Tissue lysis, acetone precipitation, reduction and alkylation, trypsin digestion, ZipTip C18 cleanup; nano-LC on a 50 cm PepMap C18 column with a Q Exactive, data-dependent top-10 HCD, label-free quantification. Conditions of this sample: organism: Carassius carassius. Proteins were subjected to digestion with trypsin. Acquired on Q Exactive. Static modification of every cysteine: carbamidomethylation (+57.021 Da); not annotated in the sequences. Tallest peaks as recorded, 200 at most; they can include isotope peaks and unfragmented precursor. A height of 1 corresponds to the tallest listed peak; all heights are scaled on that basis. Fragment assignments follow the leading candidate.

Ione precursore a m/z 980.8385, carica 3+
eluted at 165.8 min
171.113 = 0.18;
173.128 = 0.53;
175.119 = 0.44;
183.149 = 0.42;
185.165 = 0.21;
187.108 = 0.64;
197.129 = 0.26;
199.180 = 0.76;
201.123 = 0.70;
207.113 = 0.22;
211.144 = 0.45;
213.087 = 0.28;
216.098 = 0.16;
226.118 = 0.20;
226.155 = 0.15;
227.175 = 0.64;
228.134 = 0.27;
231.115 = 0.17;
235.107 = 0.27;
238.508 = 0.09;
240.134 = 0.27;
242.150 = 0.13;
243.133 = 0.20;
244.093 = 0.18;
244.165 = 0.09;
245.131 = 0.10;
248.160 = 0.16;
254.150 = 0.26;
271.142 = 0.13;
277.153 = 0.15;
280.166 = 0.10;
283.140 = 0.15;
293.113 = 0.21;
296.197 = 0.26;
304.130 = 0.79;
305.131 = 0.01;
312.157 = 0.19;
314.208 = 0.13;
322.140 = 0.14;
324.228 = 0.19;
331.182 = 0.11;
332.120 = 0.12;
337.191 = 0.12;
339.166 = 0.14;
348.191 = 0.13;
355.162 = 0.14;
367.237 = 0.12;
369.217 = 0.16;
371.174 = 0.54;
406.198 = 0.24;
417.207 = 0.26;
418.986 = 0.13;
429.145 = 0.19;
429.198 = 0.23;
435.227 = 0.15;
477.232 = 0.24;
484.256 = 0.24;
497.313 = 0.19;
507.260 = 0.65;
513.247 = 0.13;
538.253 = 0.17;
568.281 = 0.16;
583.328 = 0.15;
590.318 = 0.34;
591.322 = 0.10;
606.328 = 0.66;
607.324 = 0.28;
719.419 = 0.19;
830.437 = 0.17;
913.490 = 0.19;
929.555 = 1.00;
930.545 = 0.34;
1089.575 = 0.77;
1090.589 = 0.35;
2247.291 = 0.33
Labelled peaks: 248.160 [y2]; 507.260 [y5]; 606.328 [y6]; 719.419 [y7]; 929.555 [y9]; 1089.575 [y10]; 235.107 [b2]; 322.140 [b3]; 435.227 [b4]; 245.131 [y5-18^2]; 830.437 [y16-18^2]; 304.130 [b3-18]; 417.207 [b4-18]; 207.113 [a2]; 228.134 [internal VGA]; 271.142 [internal NGV]; 296.197 [internal SIL-18]; 314.208 [internal SIL]; 324.228 [internal PII]; 371.174 [internal CPI]; 484.256 [internal CPII]; 305.131 [b3-18 iso1]
Interpretation: YASILMGISNGVGTLSGMVCPIIVGAMTK (confidence 45%); alternatively YASILMGISNGVGTLSGMVCPLIVGAMTK (confidence 45%)